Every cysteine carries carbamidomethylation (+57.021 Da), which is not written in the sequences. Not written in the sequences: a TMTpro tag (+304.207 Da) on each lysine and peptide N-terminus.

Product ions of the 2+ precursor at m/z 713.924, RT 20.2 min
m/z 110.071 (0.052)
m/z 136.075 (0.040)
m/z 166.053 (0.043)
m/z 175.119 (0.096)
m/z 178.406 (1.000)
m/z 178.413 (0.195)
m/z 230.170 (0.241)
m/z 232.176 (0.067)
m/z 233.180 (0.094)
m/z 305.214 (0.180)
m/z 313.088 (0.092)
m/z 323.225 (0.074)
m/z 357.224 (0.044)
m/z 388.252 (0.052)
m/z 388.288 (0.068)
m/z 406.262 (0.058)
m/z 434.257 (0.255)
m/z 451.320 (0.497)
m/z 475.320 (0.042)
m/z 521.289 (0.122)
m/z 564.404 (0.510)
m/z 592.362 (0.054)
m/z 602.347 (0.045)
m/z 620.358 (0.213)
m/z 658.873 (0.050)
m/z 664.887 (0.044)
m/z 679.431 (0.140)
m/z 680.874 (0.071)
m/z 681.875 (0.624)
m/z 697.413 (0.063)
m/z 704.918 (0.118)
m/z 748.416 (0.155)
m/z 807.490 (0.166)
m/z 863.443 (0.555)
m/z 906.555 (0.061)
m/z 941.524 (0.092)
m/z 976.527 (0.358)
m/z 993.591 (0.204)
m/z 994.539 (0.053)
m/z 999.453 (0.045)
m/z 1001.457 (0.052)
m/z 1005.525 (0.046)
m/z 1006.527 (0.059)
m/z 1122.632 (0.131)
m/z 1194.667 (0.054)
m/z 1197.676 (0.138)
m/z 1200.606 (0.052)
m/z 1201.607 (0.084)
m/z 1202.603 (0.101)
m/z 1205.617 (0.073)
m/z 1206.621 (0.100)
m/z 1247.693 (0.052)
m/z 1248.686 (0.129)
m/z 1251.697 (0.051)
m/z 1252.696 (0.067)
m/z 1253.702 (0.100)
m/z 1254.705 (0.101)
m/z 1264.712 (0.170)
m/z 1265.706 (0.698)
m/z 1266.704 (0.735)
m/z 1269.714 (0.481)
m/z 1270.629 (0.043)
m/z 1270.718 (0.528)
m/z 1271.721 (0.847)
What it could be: {"ESVQDLK": 0.99}
Mods: only the fixed ones
Calculated monoisotopic mass: 1425.8324 Da
Explained intensity: 31%
Backbone bonds with an ion: 6 of 6
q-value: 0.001
Protein match: Syntaxin-binding protein 4 (STXBP4, Q6ZWJ1)
Location: 397-403
Peak labels:
m/z 110.071 (0.052) "unassigned"
m/z 136.075 (0.040) "unassigned"
m/z 166.053 (0.043) "unassigned"
m/z 175.119 (0.096) "unassigned"
m/z 178.406 (1.000) "unassigned"
m/z 178.413 (0.195) "unassigned"
m/z 230.170 (0.241) "unassigned"
m/z 232.176 (0.067) "unassigned"
m/z 233.180 (0.094) "unassigned"
m/z 305.214 (0.180) "whole tag"
m/z 313.088 (0.092) "unassigned"
m/z 323.225 (0.074) "unassigned"
m/z 357.224 (0.044) "unassigned"
m/z 388.252 (0.052) "unassigned"
m/z 388.288 (0.068) "unassigned"
m/z 406.262 (0.058) "a(1)"
m/z 434.257 (0.255) "b(1)"
m/z 451.320 (0.497) "y(1)"
m/z 475.320 (0.042) "unassigned"
m/z 521.289 (0.122) "b(2)"
m/z 564.404 (0.510) "y(2)"
m/z 592.362 (0.054) "a(3)"
m/z 602.347 (0.045) "b(3)-18"
m/z 620.358 (0.213) "b(3)"
m/z 658.873 (0.050) "unassigned"
m/z 664.887 (0.044) "unassigned"
m/z 679.431 (0.140) "y(3)"
m/z 680.874 (0.071) "unassigned"
m/z 681.875 (0.624) "unassigned"
m/z 697.413 (0.063) "unassigned"
m/z 704.918 (0.118) "precursor-18(2+)"
m/z 748.416 (0.155) "b(4)"
m/z 807.490 (0.166) "y(4)"
m/z 863.443 (0.555) "b(5)"
m/z 906.555 (0.061) "y(5)"
m/z 941.524 (0.092) "unassigned"
m/z 976.527 (0.358) "b(6)"
m/z 993.591 (0.204) "y(6)"
m/z 994.539 (0.053) "unassigned"
m/z 999.453 (0.045) "unassigned"
m/z 1001.457 (0.052) "unassigned"
m/z 1005.525 (0.046) "unassigned"
m/z 1006.527 (0.059) "unassigned"
m/z 1122.632 (0.131) "unassigned"
m/z 1194.667 (0.054) "unassigned"
m/z 1197.676 (0.138) "unassigned"
m/z 1200.606 (0.052) "unassigned"
m/z 1201.607 (0.084) "unassigned"
m/z 1202.603 (0.101) "unassigned"
m/z 1205.617 (0.073) "unassigned"
m/z 1206.621 (0.100) "unassigned"
m/z 1247.693 (0.052) "unassigned"
m/z 1248.686 (0.129) "unassigned"
m/z 1251.697 (0.051) "unassigned"
m/z 1252.696 (0.067) "unassigned"
m/z 1253.702 (0.100) "unassigned"
m/z 1254.705 (0.101) "unassigned"
m/z 1264.712 (0.170) "unassigned"
m/z 1265.706 (0.698) "unassigned"
m/z 1266.704 (0.735) "unassigned"
m/z 1269.714 (0.481) "unassigned"
m/z 1270.629 (0.043) "unassigned"
m/z 1270.718 (0.528) "unassigned"
m/z 1271.721 (0.847) "unassigned"

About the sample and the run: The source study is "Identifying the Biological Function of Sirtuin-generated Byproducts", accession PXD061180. The sample derives from Homo sapiens. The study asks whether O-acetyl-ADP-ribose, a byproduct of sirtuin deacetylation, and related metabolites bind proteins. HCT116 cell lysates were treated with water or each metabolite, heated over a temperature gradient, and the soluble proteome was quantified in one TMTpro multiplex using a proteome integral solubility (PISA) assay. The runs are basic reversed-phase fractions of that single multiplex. The sample: strain: HCT116; material: cell lysate; extract: soluble fraction after 48-58 °C heat gradient; multiplexed treatments: water control, O-acetyl-ADP-ribose, ADP-ribose, nicotinamide, NAD, AMP (1 mM each). Enzyme used for proteolysis: trypsin. Spectra were recorded on Orbitrap Fusion Lumos using HCD fragmentation.